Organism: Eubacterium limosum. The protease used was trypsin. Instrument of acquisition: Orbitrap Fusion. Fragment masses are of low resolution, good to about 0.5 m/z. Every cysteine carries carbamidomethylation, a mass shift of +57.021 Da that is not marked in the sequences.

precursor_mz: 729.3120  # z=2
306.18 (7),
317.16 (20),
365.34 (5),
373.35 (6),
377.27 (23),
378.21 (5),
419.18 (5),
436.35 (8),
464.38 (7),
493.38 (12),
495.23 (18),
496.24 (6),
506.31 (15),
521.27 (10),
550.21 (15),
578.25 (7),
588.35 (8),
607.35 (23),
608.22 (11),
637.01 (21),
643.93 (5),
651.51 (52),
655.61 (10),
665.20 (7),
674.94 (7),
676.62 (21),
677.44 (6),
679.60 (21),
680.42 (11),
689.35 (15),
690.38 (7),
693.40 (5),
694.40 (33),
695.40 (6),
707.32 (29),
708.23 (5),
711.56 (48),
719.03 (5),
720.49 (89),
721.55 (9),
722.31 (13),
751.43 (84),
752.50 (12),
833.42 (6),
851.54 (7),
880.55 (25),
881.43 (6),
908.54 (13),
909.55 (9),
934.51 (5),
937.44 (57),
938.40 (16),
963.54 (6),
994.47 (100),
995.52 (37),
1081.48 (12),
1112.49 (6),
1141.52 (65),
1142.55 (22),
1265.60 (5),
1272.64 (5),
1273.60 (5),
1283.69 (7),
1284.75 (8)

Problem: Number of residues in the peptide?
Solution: It has 14 residues.

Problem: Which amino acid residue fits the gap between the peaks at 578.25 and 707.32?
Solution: Gap 129.07: glutamate (E), residue mass 129.04.

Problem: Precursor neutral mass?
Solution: It comes to 1456.609 Da, via (m/z − 1.00728) × 2.

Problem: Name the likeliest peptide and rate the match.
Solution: VGCFGGEGSTEAMR
Confidence: confident

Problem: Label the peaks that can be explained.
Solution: 306.18 y2, 317.16 b3, 377.27 y3, 378.21 y3 isotope, 436.35 a4, 464.38 b4, 506.31 y4, 521.27 b5, 550.21 a6, 578.25 b6, 607.35 y5, 608.22 y5 isotope, 651.51 y12++, 689.35 b7-H2O, 690.38 b7-H2O isotope, 694.40 y6, 695.40 y6 isotope, 707.32 b7, 708.23 b7 isotope, 720.49 precursor-H2O++, 751.43 y7, 752.50 y7 isotope, 833.42 b9-H2O, 851.54 b9, 880.55 y8, 881.43 y8 isotope, 934.51 b10-H2O, 937.44 y9, 938.40 y9 isotope, 994.47 y10, 995.52 y10 isotope, 1081.48 b11, 1141.52 y11, 1142.55 y11 isotope, 1265.60 b13-H2O

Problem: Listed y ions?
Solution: y2, y3, y4, y5, y6, y7, y8, y9, y10, y11 and y12.

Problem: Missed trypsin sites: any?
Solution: There are none.

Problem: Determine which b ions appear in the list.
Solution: b3, b4, b5, b6, b7, b9 and b11.

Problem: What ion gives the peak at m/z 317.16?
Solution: What appears at m/z 317.16 is b3, namely the first 3 residues (VGC), charge 1+.